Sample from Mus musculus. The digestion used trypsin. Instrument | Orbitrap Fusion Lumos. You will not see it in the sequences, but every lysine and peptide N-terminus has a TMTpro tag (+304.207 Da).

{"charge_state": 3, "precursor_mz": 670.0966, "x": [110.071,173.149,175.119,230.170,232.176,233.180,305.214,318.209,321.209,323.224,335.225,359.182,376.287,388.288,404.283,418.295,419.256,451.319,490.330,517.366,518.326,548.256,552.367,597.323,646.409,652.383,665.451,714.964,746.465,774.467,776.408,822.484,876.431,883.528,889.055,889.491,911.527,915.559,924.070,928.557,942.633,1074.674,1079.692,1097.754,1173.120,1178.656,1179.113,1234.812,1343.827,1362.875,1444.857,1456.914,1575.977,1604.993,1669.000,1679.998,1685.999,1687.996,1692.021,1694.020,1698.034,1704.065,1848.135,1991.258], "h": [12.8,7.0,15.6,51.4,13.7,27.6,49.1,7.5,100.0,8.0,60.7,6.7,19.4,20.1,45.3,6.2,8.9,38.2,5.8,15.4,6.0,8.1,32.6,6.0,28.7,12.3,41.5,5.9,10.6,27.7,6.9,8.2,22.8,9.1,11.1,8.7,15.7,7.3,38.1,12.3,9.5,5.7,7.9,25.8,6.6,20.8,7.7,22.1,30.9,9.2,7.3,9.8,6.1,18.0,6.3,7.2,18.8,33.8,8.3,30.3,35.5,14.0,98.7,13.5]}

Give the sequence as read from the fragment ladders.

The neutral mass is 2007.268 Da for the 3+ precursor at m/z 670.0966.

From a start of water plus a proton (19.018), the y ions read from the C-terminal end:
y1 451.319: +432.301 = K(+304.21)
y2 552.367: +101.048 = T
y3 665.451: +113.084 = L/I
y4 1097.754: +432.303 = K(+304.21)
y5 1234.812: +137.058 = H
y6 1362.875: +128.063 = Q
y8 1604.993: +242.118 = a gap that could be E + L/I, or N + Q
From the last y ion to the whole peptide (MH+): 403.28 = V with the terminal +304.21

b series, N-terminal residue first, counted from a proton (1.007):
b1 404.283: +403.276 = V with the terminal +304.21
b2 517.366: +113.083 = L/I
b3 646.409: +129.043 = E
b4 774.467: +128.058 = Q
b5 911.527: +137.060 = H
b6 1343.827: +432.300 = K(+304.21)
b7 1456.914: +113.087 = L/I
Beyond the last b ion, up to the whole peptide (MH+, less water): 533.35 = a gap that could be K(+304.21) + T

Record: peptide VLEQHKLTK, matched; mass 2007.266 Da, calculated. The steps do not tell L from I, so the letters chosen there are not shown by the ladders.

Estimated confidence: very high
Peaks accounted for: whole tag at 305.214 | b1 at 404.283 | y3 at 665.451 | y1 at 451.319 | y2 at 552.367 | b6 at 1343.827 | b3 at 646.409 | b4 at 774.467 | y4 at 1097.754 | y5 at 1234.812 | a1 at 376.287 | y8 at 1604.993 | b5 at 911.527 | b2 at 517.366 | Imm-H at 110.071 | y7^2 at 746.465 | b7 at 1456.914 | y6 at 1362.875 | a5 at 883.528